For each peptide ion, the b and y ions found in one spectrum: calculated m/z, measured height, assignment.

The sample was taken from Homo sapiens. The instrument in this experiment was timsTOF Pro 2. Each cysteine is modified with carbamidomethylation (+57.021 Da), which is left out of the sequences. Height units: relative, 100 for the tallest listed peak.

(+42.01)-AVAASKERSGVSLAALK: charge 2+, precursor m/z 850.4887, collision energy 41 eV
260.197 100 y2
331.234 39 y3
402.271 32 y4
515.355 57 y5
602.387 72 y6
1098.590 33 b11
1185.622 46 b12
1298.706 34 b13
1369.743 33 b14
1440.781 36 b15
1553.865 35 b16

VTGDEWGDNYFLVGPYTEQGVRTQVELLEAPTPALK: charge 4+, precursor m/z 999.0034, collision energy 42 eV
428.287 91 y4
626.387 82 y6
688.294 79 b6
697.424 68 y7
745.315 66 b7
826.467 100 y8
833.480 95 y15^2
860.342 50 b8
911.525 67 y17^2
939.551 79 y9
974.385 32 b9
975.555 60 y18^2
1040.076 50 y19^2
1052.635 60 y10
1137.448 59 b10
1172.131 64 y21^2
1181.678 34 y11
1220.658 76 y22^2
1249.168 46 y23^2
1284.517 67 b11
1298.703 44 y24^2
1355.245 48 y25^2
1397.601 46 b12
1428.779 7 y26^2
1496.669 33 b13
1553.691 34 b14

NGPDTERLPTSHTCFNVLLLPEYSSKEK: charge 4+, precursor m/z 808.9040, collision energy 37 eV
484.240 100 y8^2
485.199 22 b5
491.282 33 y4
540.782 52 y9^2
541.267 53 b10^2
578.314 23 y5
597.324 34 y10^2
653.313 3 b12^2
741.378 37 y6
760.422 44 y13^2
783.852 43 b14^2
857.386 7 b15^2
870.420 34 y7
883.427 38 b8
914.408 36 b16^2
963.942 88 b17^2
964.495 14 y16^2
967.473 75 y8
1020.484 66 b18^2
1077.026 56 b19^2
1080.557 84 y9
1081.527 23 b10
1127.065 28 y19^2
1133.568 55 b20^2
1175.591 21 y20^2
1193.641 28 y10
1305.618 26 b12
1306.725 30 y11

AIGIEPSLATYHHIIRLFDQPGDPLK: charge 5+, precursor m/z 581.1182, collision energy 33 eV
242.150 78 b3
260.197 95 y2
355.234 97 b4
357.250 53 y3
484.277 51 b5
529.298 50 y5
581.329 98 b6
626.351 24 y6
754.409 35 y7
756.433 100 y13^2
824.962 95 y14^2
869.436 39 y8
893.492 46 y15^2
975.023 72 y16^2
1025.547 65 y17^2
1161.124 72 y20^2

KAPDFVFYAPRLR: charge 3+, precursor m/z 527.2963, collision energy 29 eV
461.767 41 y7^2
511.301 19 y8^2
520.266 10 b9^2
541.357 18 y4
584.835 28 y9^2
612.394 9 y5
642.348 53 y10^2
690.875 100 y11^2
726.393 21 y12^2
775.457 13 y6
922.526 11 y7
968.488 6 b8
1021.594 9 y8
1168.663 12 y9

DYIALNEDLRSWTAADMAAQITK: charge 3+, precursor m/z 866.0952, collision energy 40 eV
279.098 65 b2
392.182 45 b3
463.219 73 b4
489.303 51 y4
560.340 54 y5
631.377 41 y6
690.346 27 b6
762.418 68 y7
877.445 53 y8
889.449 58 y16^2
934.415 42 b8
948.482 33 y9
953.970 62 y17^2
1010.991 72 y18^2
1019.519 42 y10
1067.533 49 y19^2
1103.052 100 y20^2
1120.567 57 y11
1159.594 52 y21^2

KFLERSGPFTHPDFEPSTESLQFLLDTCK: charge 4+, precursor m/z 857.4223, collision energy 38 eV
307.143 76 y2
375.197 80 y6^2
408.191 31 y3
512.760 41 y8^2
523.218 71 y4
636.302 100 y5
727.863 49 y12^2
749.386 62 y6
756.883 57 b13^2
830.418 75 b14^2
894.939 59 b15^2
896.455 52 y7
943.465 50 b16^2
986.981 69 b17^2
1024.513 68 y8
1037.505 60 b18^2
1102.026 66 b19^2
1145.542 80 b20^2
1202.084 68 b21^2
1224.629 63 y10
1266.114 68 b22^2
1300.680 20 b11
1638.804 28 y14

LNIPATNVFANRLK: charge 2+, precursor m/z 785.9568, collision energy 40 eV
228.134 100 b2
341.218 96 b3
530.341 65 y4
601.378 68 y5
610.356 71 b6
724.399 46 b7
748.446 65 y6
823.467 26 b8
847.515 64 y7
961.558 70 y8
1062.605 65 y9
1133.643 16 y10
1230.695 81 y11
1311.717 32 b12